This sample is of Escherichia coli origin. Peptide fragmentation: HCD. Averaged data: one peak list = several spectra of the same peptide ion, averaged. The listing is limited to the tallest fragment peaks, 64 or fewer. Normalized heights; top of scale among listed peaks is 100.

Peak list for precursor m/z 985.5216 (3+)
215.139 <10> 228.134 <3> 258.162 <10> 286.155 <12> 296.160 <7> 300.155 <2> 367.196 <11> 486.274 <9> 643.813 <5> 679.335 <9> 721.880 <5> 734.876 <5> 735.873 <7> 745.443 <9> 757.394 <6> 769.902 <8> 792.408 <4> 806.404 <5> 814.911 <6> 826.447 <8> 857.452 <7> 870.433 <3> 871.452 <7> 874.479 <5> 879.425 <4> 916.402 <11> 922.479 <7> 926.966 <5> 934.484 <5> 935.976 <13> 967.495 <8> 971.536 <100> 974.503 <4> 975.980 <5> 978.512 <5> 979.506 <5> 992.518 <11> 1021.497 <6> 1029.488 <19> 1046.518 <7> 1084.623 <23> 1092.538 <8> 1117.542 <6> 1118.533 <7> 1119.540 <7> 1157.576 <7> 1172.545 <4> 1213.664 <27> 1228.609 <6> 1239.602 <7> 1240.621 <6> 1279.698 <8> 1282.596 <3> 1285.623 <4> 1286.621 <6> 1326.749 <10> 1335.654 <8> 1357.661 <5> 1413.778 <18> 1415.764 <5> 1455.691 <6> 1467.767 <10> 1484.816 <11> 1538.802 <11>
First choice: IEGDDRTELKEALASLELPEGMGLIVR
How sure: high, 99%
Alternative assignments: -
Monoisotopic mass: 2953.5430 Da | Explained intensity: 59% | Order taken from the database: I1-G3, D4-E8, G21-R27
Marked peaks: 745.443 = y7 | 874.479 = y8 | 971.536 = y9 | 486.274 = y9^2+ | 1084.623 = y10 | 1213.664 = y11 | 1326.749 = y12 | 1413.778 = y13 | 1484.816 = y14 | 300.155 = b3 | 916.402 = b8 | 1029.488 = b9 | 1157.576 = b10 | 1286.621 = b11 | 643.813 = b11^2+ | 1357.661 = b12 | 679.335 = b12^2+ | 735.873 = b13^2+ | 814.911 = b15^2+ | 871.452 = b16^2+ | 935.976 = b17^2+ | 992.518 = b18^2+ | 857.452 = y8-NH3 | 806.404 = b15-NH3^2+ | 926.966 = b17-H2O^2+ | 215.139 = a2